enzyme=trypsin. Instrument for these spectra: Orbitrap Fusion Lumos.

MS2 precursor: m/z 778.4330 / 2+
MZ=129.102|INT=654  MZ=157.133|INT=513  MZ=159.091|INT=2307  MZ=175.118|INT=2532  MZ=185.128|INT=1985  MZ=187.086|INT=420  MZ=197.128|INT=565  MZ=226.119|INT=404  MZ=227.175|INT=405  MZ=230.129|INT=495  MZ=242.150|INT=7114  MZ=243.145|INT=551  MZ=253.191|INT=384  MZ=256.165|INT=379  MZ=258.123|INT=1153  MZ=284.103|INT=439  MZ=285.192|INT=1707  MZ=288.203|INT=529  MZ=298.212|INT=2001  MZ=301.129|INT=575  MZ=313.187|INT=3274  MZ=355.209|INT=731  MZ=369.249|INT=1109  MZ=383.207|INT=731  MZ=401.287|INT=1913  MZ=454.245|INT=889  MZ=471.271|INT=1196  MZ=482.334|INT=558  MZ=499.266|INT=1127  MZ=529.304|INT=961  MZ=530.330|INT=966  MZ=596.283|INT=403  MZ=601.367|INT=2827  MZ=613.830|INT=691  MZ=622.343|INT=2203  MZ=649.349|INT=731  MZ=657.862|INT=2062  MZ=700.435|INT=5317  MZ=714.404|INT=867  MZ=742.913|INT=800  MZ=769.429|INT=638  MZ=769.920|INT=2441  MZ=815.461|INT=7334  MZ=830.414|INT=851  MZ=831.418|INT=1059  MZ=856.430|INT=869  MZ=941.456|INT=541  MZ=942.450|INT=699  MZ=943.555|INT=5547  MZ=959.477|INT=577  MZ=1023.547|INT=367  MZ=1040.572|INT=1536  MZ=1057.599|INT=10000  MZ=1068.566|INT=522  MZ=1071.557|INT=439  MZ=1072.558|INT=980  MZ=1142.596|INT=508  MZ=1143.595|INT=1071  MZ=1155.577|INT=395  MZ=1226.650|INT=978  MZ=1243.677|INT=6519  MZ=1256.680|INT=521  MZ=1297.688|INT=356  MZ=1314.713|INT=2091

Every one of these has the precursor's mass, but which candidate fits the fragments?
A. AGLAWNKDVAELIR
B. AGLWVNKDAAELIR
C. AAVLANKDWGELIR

A
Ion matches (b and y): 21 for A, 12 for B and 9 for C.

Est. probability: 99%
Assignments: 159.091 immonium W; 175.118 y1; 227.175 internal LI; 230.129 internal AW-CO; 242.150 b3; 243.145 internal NK; 258.123 internal AW; 285.192 a4; 288.203 y2; 301.129 internal WN; 313.187 b4; 401.287 y3; 471.271 a5; 499.266 b5; 529.304 y9++; 530.330 y4; 596.283 b6-NH3; 601.367 y5; 613.830 y10-NH3++; 622.343 y10++; 649.349 y11-NH3++; 657.862 y11++; 700.435 y6; 714.404 y12++; 742.913 y13++; 769.429 precursor-H2O++; 769.920 precursor-NH3++; 815.461 y7; 856.430 b8; 943.555 y8; 1040.572 y9-NH3; 1057.599 y9; 1155.577 b11; 1226.650 y10-NH3; 1243.677 y10; 1297.688 y11-NH3; 1314.713 y11
Likely also present: IAILALQGAFAEHAK, charge 2, m/z 776.95; its peaks: 185.128 b2; 298.212 b3; 355.209 y3; 482.334 b5; 830.414 y8; 1071.557 y10; 1142.596 y11